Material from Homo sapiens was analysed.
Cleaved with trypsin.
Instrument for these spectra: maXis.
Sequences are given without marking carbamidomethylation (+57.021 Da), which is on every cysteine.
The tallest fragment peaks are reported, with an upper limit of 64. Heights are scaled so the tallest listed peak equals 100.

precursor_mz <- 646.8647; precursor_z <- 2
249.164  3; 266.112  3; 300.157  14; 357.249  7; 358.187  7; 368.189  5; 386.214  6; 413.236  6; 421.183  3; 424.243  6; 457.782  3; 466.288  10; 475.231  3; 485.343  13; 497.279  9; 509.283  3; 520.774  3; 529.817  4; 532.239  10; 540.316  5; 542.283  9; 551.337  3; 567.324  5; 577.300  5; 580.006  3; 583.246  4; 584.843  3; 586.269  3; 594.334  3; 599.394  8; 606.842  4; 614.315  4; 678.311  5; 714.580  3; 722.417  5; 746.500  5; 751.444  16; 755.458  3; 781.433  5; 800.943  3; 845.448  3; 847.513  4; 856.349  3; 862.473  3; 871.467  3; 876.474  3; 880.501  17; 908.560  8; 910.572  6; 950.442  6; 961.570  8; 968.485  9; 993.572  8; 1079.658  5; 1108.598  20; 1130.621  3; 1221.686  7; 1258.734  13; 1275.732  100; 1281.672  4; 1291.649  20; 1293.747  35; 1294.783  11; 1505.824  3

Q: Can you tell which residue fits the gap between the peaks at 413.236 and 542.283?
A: It works out to 129.047, which fits glutamate (E) (residue mass 129.043).

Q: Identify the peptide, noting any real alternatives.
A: ALDIEIATYRK (99%)

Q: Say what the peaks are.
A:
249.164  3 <unassigned>; 266.112  3 <unassigned>; 300.157  14 <b3+>; 357.249  7 <unassigned>; 358.187  7 <unassigned>; 368.189  5 <unassigned>; 386.214  6 <unassigned>; 413.236  6 <b4+>; 421.183  3 <unassigned>; 424.243  6 <unassigned>; 457.782  3 <unassigned>; 466.288  10 <unassigned>; 475.231  3 <unassigned>; 485.343  13 <unassigned>; 497.279  9 <unassigned>; 509.283  3 <unassigned>; 520.774  3 <unassigned>; 529.817  4 <unassigned>; 532.239  10 <unassigned>; 540.316  5 <unassigned>; 542.283  9 <b5+>; 551.337  3 <unassigned>; 567.324  5 <y4+>; 577.300  5 <unassigned>; 580.006  3 <unassigned>; 583.246  4 <unassigned>; 584.843  3 <unassigned>; 586.269  3 <unassigned>; 594.334  3 <unassigned>; 599.394  8 <unassigned>; 606.842  4 <unassigned>; 614.315  4 <unassigned>; 678.311  5 <unassigned>; 714.580  3 <unassigned>; 722.417  5 <unassigned>; 746.500  5 <unassigned>; 751.444  16 <y6+>; 755.458  3 <unassigned>; 781.433  5 <unassigned>; 800.943  3 <unassigned>; 845.448  3 <unassigned>; 847.513  4 <unassigned>; 856.349  3 <unassigned>; 862.473  3 <y7-H2O+>; 871.467  3 <unassigned>; 876.474  3 <unassigned>; 880.501  17 <y7+>; 908.560  8 <unassigned>; 910.572  6 <unassigned>; 950.442  6 <unassigned>; 961.570  8 <unassigned>; 968.485  9 <unassigned>; 993.572  8 <y8+>; 1079.658  5 <unassigned>; 1108.598  20 <y9+>; 1130.621  3 <unassigned>; 1221.686  7 <y10+>; 1258.734  13 <unassigned>; 1275.732  100 <unassigned>; 1281.672  4 <unassigned>; 1291.649  20 <unassigned>; 1293.747  35 <unassigned>; 1294.783  11 <unassigned>; 1505.824  3 <unassigned>

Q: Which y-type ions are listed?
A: y4, y6, y7, y8, y9 and y10.

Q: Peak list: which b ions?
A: b3, b4 and b5.

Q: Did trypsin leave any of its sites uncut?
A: Yes; the enzyme missed 1, after R10.